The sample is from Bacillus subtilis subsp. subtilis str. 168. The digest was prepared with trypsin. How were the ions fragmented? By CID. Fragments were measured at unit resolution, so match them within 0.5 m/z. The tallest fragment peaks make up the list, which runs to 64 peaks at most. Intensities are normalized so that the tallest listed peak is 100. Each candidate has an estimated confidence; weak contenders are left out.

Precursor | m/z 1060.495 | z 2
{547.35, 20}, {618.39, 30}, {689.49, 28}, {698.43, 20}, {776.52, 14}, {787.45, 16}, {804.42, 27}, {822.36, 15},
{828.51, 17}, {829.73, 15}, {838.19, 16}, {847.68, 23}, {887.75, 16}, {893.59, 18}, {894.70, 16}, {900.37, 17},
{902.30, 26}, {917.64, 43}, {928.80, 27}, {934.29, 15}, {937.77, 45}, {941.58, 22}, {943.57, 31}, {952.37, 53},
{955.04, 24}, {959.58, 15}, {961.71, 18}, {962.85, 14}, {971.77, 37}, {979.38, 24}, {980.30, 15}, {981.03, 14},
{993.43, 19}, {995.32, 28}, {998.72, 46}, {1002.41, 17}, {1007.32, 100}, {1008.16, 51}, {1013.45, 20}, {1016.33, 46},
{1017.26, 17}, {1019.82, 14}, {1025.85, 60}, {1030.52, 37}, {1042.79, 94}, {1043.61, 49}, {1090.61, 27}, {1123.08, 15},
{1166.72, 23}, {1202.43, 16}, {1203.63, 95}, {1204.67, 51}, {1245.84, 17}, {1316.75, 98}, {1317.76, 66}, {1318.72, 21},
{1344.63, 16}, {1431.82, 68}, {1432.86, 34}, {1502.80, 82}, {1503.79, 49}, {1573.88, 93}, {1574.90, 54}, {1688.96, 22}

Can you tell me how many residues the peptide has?
20 residues.

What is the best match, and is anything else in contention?
TM(+15.99)EERLANEILDAANNTGAA - 0.99

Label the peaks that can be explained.
y6+	547.35
y7+	618.39
y8+	689.49
b6+	776.52
y9-NH3+ or b14++	787.45
y9+	804.42
y10+	917.64
b8-H2O+	943.57
y11+	1030.52
b9+	1090.61
b10+	1203.63
b10+ 13C	1204.67
b11+	1316.75
b11+ 13C	1317.76
y14+	1344.63
b12+	1431.82
b12+ 13C	1432.86
b13+	1502.80
b13+ 13C	1503.79
b14+	1573.88
b14+ 13C	1574.90

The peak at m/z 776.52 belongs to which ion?
For m/z 776.52, the assignment is b6+: the first 6 residues (TMEERL), charge 1+.

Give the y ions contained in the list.
y6, y7, y8, y9, y10, y11 and y14.

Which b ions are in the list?
b6, b9, b10, b11, b12, b13 and b14.

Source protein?
Small ribosomal subunit protein uS7 (rpsG, P21469), residues 115 to 134.